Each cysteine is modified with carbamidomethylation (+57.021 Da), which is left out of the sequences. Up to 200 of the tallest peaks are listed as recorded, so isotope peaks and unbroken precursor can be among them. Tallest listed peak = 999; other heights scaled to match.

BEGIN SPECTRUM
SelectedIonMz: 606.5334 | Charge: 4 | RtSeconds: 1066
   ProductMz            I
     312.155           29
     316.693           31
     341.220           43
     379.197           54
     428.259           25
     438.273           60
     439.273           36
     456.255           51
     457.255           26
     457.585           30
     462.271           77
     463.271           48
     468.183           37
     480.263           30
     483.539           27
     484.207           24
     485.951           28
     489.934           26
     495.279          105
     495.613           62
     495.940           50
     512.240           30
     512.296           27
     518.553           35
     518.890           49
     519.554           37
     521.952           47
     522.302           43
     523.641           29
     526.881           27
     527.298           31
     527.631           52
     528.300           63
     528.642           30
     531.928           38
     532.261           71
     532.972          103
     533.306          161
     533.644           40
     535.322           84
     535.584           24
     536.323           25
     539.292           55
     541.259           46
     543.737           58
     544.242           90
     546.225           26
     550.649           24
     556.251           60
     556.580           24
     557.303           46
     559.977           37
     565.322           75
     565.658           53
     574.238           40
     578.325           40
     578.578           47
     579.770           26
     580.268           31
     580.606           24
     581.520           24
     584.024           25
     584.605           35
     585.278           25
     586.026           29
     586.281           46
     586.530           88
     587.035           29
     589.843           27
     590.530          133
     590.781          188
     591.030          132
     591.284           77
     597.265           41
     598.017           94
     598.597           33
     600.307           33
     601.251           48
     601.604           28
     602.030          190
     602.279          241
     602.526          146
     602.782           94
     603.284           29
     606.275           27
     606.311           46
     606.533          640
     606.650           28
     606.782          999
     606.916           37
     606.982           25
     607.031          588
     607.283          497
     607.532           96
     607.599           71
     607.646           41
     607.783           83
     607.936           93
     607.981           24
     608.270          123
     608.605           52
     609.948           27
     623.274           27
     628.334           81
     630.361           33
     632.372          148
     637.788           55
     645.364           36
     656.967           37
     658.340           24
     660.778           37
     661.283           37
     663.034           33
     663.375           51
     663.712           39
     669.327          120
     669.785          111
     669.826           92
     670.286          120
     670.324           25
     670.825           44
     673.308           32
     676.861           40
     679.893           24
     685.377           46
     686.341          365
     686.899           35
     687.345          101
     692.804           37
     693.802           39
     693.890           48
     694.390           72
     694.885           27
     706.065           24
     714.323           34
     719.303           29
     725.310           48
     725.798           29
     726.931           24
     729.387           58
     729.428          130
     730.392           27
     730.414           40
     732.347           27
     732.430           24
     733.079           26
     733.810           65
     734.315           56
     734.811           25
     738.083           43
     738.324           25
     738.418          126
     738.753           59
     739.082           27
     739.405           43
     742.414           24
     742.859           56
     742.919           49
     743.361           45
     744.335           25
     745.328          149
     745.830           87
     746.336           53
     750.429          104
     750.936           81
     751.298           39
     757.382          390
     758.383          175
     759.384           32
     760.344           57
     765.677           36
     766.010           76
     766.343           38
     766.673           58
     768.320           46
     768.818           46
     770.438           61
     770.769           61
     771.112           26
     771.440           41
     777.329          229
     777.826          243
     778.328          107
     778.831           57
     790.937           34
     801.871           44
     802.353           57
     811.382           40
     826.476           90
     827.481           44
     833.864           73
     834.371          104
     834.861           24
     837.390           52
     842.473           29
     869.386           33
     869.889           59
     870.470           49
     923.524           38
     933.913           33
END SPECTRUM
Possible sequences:
1. GRELTEALSQHDFHEQNM(ox)HK 99%
Modifications: oxidation on M18
Theoretical neutral mass: 2422.1084 Da
Error: -1.6 ppm
Share of listed intensity explained: 57%
Bonds covered: 12 of 19
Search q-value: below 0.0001
Residues the ladder does not order: G1-L4, Q16-K20
Matched peaks:
- 379.20: b7++
- 428.26: a4
- 456.26: b4
- 457.26: b4 iso1
- 468.18: int SQHD
- 518.55: y12+++
- 518.89: y12+++ iso1
- 539.29: b5-H2O
- 541.26: b14+++
- 543.74: y8++
- 556.25: y13+++
- 556.58: y13+++ iso1
- 557.30: b5
- 590.53: precursor-CH4SO++++
- 590.78: precursor-CH4SO++++ iso1
- 591.03: precursor-CH4SO++++ iso2
- 591.28: precursor-CH4SO++++ iso3
- 601.25: y9++
- 602.03: precursor-H2O++++
- 602.28: precursor-NH3++++
- 602.53: precursor-NH3++++ iso1
- 602.78: precursor-NH3++++ iso2
- 606.53: precursor++++
- 606.78: precursor++++ iso1
- 607.03: precursor++++ iso2
- 607.28: precursor++++ iso3
- 637.79: y10-CH4SO++
- 660.78: y10-H2O++
- 661.28: y10-H2O++ iso1
- 669.33: b12++
- 669.79: y10++
- 669.83: b12++ iso1
- 670.29: y10++ iso1
- 670.32: b12++ iso2
- 673.31: y5
- 686.34: b6
- 687.35: b6 iso1
- 725.31: y11-NH3++
- 729.39: a7
- 730.39: a7 iso1
- 733.81: y11++
- 734.32: y11++ iso1
- 734.81: y11++ iso2
- 742.86: b13++
- 743.36: b13++ iso1
- 745.33: y12-CH4SO++
- 745.83: y12-CH4SO++ iso1
- 746.34: y12-CH4SO++ iso2
- 757.38: b7
- 758.38: b7 iso1
- 759.38: b7 iso2
- 768.32: y12-H2O++
- 768.82: y12-H2O++ iso1
- 777.33: y12++
- 777.83: y12++ iso1
- 778.33: y12++ iso2
- 778.83: y12++ iso3
- 801.87: y13-CH4SO++
- 802.35: y6
- 811.38: b14++
- 833.86: y13++
- 834.37: y13++ iso1
- 837.39: y14-CH4SO++
- 842.47: a8
- 869.39: y14++
- 869.89: y14++ iso1
- 870.47: b8
- 933.91: y15++

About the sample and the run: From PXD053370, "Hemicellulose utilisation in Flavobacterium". The sample was sourced from Flavobacterium sp. F52. Experimental condition: strain: DSM2064 (UW101); material: whole cells; medium: minimal A medium with glucose. Protease used: trypsin. Measurements were performed with Orbitrap Fusion as the instrument.